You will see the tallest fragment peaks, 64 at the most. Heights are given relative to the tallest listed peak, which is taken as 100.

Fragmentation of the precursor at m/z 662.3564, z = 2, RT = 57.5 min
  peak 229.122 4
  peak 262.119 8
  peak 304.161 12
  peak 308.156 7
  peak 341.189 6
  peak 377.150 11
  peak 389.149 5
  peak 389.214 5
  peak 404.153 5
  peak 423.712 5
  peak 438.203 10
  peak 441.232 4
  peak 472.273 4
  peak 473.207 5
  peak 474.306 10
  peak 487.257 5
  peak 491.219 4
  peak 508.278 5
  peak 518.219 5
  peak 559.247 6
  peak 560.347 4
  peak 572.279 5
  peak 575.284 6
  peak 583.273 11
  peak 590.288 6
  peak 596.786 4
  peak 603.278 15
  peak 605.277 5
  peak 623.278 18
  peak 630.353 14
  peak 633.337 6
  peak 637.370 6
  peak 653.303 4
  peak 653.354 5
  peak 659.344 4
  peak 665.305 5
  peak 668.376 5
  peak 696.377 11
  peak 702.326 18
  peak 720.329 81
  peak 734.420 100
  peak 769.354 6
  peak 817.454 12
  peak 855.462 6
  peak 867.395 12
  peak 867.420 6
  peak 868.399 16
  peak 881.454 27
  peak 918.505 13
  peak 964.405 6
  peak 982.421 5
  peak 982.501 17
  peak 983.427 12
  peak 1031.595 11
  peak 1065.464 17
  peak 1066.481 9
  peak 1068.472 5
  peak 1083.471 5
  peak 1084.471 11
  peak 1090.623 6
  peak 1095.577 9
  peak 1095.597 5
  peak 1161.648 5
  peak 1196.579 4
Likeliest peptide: VELTM(+15.99)PYSVIR
Confidence: 99%
Elemental formula: C59H98N14O18S
Calculated monoisotopic mass: 1322.6904 Da
Error: +5.9 ppm
Matched intensity: 36%
Observed mass: 1322.698 Da
Specificity: one end was not made by the enzyme
Residues whose order the peaks leave open: V1-E2, S8-R11
Fragment annotation: 474.306 is y4, 637.370 is y5, 734.420 is y6, 881.454 is y7, 441.232 is y7(2+), 982.501 is y8, 1095.577 is y9, 229.122 is b2, 590.288 is b5, 817.454 is y7-CH4SO, 918.505 is y8-CH4SO, 1031.595 is y9-CH4SO, 572.279 is b5-H2O, 630.353 is precursor-CH4SO(2+), 653.354 is precursor-H2O(2+), 491.219 is int. ELTM(+15.99)

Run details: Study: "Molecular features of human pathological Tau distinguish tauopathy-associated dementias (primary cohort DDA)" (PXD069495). The sample originates from Homo sapiens. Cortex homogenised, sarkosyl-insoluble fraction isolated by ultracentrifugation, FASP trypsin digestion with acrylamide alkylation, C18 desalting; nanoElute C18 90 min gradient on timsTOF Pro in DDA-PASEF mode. Sample conditions: material: cerebral cortex; clinical group: Alzheimer disease; extract: sarkosyl-insoluble fraction. The digestion used trypsin. Acquired on timsTOF Pro.